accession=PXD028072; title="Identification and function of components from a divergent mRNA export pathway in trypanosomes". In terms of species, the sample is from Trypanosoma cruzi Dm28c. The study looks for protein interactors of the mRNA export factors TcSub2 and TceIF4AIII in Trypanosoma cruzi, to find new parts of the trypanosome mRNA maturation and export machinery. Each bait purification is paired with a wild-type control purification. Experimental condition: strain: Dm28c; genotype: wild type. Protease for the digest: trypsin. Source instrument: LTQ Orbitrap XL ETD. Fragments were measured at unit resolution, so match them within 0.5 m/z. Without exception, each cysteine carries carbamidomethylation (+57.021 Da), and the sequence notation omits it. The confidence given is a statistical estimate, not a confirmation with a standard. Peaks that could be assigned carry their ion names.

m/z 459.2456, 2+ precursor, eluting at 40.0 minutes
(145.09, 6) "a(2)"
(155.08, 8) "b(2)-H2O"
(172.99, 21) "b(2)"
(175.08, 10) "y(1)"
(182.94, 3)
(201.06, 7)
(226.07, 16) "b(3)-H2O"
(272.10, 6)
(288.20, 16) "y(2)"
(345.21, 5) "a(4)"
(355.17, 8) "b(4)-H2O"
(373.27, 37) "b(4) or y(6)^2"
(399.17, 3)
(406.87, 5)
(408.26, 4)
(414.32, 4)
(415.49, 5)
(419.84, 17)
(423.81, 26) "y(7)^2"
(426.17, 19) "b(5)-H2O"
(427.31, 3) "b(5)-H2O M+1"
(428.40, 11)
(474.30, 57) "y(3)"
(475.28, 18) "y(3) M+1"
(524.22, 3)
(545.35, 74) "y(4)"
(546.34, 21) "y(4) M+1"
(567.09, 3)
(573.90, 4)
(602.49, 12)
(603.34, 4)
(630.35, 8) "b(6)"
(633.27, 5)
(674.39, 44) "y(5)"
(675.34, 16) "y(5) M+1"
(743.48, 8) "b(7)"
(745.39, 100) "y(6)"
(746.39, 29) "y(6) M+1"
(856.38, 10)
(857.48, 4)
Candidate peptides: {"ATAEAWIR": "99%"}
Modified residues: none; Elemental formula: C41H64N12O12; Precursor error: -0.0 ppm; Backbone bonds with an ion: 7 of 7; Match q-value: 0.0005; Protein: pyruvate, phosphate dikinase (TCDM_00696, V5BBD4); Protein positions: 119-126; Stretches of unproven order: none